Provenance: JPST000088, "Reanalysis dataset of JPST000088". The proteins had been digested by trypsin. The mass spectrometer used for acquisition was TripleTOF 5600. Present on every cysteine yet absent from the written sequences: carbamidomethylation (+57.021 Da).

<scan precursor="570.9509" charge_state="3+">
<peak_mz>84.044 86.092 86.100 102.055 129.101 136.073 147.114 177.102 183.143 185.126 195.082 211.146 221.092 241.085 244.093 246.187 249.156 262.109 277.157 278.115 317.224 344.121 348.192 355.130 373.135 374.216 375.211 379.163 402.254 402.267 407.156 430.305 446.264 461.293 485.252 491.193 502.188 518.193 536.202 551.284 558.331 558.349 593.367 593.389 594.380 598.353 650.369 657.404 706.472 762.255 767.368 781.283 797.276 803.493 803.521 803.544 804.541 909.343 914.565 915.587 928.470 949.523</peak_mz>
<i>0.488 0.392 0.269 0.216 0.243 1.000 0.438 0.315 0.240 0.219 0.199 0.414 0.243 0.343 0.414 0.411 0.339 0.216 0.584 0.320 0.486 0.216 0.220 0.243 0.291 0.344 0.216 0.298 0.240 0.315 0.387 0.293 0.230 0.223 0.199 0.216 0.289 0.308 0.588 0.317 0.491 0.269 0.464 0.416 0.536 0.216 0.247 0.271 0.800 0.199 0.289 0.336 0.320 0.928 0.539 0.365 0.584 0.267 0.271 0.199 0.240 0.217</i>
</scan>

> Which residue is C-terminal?
Lysine, symbol K.

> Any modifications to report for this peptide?
None to report.

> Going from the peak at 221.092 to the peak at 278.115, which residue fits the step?
For a gap of 57.023, the match is glycine (G), with residue mass 57.021.

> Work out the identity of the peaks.
84.044 → imm E-H2O
102.055 → imm E
129.101 → y1-H2O
136.073 → imm Y
147.114 → y1
221.092 → b2
244.093 → internal GGE
278.115 → b3
317.224 → y3
348.192 → internal YLA
373.135 → internal EDQ
379.163 → a4
402.254 → y7++
407.156 → b4
430.305 → y4
518.193 → b5-H2O
536.202 → b5
558.331 → internal PIYLA
593.367 → y5
762.255 → b7-H2O
803.493 → y7

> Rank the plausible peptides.
1) YGGEEEDQPIYLAVK (confidence 99%)

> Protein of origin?
Neudesin (NENF, Q9UMX5), residues 55 to 69.

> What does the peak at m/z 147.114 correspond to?
The signal at m/z 147.114 corresponds to y1, namely the last residue (K), charge 1+.

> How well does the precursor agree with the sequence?
The m/z calculates to 570.9456, so the error is +9.4 ppm.

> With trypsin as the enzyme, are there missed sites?
No missed sites.